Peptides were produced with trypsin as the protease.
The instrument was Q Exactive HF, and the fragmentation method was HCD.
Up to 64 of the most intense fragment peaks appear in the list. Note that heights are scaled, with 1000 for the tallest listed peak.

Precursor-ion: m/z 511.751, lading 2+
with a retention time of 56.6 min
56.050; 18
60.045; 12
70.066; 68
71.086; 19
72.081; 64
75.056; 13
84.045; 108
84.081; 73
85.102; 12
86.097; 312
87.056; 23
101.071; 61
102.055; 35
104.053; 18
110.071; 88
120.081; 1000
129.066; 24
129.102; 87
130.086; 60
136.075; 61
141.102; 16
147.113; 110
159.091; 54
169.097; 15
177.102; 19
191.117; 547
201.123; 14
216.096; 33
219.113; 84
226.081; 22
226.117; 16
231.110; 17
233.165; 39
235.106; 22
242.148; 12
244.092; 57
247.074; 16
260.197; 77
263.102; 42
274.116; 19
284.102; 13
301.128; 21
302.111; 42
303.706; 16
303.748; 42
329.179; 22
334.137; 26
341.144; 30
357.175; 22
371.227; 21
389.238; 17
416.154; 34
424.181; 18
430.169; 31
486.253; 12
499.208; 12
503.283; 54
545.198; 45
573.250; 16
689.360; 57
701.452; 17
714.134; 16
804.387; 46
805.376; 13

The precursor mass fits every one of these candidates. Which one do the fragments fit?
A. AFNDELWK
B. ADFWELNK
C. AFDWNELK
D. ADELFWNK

Option C, AFDWNELK.

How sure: 0.99
Peak identities: {"y1": 147.113, "y2": 260.197, "y3": 389.238, "y4": 503.283, "y5": 689.360, "y6": 804.387, "b2": 219.113, "b3": 334.137, "y1-H2O": 129.102, "y1-NH3": 130.086, "y3-H2O": 371.227, "y4-NH3": 486.253, "a2": 191.117, "internal NE-CO": 216.096, "internal NE-H2O": 226.081, "internal FD-CO": 235.106, "internal NE": 244.092, "internal FD": 263.102, "internal DW-CO": 274.116, "internal WN": 301.128, "internal DW": 302.111, "internal NEL": 357.175, "internal DWN": 416.154, "internal WNE": 430.169, "internal DWNE": 545.198, "imm E-H2O": 84.045, "imm K-NH3": 84.081, "imm L/I": 86.097, "imm N": 87.056, "imm E": 102.055, "imm F": 120.081, "imm W": 159.091}